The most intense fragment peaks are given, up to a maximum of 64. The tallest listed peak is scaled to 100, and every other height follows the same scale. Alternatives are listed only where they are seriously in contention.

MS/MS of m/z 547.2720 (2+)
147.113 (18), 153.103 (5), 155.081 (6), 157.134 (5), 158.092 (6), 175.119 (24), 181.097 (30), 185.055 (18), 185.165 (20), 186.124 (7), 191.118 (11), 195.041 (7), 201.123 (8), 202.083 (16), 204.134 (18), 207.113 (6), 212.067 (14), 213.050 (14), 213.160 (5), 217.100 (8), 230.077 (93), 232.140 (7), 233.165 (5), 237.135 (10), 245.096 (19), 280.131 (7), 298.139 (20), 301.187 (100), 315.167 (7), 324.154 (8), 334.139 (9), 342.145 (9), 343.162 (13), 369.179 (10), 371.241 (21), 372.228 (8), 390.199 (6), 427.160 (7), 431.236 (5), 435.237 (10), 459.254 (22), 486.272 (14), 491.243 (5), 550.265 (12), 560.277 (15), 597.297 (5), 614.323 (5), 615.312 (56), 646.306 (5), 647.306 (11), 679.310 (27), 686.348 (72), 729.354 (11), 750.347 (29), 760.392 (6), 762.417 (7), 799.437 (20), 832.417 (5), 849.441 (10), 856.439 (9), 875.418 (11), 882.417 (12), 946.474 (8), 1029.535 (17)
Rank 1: M[+15.9949]PSFGVSAPGK (0.99)
Matched intensity: 27%
Bonds covered: 7 of 10
Order not fixed by the main ion series: M1-P2, F4-V6
Peak annotations: {"y1": 147.113, "y2": 204.134, "y3": 301.187, "y4": 372.228, "y5": 459.254, "y8": 762.417, "y9": 849.441, "b2": 245.096, "y2-H2O": 186.124, "y9-NH3": 832.417, "b2-CH4SO": 181.097, "b8-CH4SO": 729.354, "a2": 217.100, "internal GVSA": 315.167}

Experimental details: Sample: Homo sapiens. Sample details: material: cells; extract: streptavidin pull-down of biotinylated proteins. Protease: trypsin. The data come from Q Exactive HF. Where isotope peaks gave a fragment's charge, it was converted to its singly charged m/z.